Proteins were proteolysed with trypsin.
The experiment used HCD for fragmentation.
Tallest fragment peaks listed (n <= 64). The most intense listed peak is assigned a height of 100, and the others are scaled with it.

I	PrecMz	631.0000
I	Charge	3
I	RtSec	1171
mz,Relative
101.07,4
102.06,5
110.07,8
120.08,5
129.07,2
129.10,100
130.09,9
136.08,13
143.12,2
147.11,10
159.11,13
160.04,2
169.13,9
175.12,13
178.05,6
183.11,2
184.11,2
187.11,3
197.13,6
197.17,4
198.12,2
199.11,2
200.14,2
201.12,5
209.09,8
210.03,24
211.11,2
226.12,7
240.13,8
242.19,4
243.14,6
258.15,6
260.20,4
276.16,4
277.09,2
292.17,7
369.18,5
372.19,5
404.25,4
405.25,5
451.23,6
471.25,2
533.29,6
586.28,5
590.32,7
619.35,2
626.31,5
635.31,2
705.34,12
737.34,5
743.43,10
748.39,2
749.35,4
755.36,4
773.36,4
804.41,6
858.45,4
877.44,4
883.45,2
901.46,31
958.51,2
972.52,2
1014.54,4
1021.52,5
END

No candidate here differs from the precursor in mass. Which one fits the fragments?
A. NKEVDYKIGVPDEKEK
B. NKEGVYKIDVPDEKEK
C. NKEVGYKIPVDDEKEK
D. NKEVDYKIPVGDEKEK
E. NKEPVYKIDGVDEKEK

D, NKEVDYKIPVGDEKEK.

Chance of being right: 0.99
Fragment assignments: 102.06 is immonium E, 129.10 is y1-H2O, 130.09 is y1-NH3, 136.08 is immonium Y, 147.11 is y1, 226.12 is b2-NH3, 243.14 is b2, 258.15 is y2-H2O, 276.16 is y2, 369.18 is PVGD internal, 372.19 is b3, 404.25 is y3, 405.25 is YKI internal, 451.23 is y8++, 471.25 is b4, 533.29 is y4, 586.28 is b5, 626.31 is PVGDEK internal, 705.34 is y6, 749.35 is b6, 804.41 is y7, 877.44 is b7, 883.45 is y8-H2O, 901.46 is y8, 972.52 is b8-H2O, 1014.54 is y9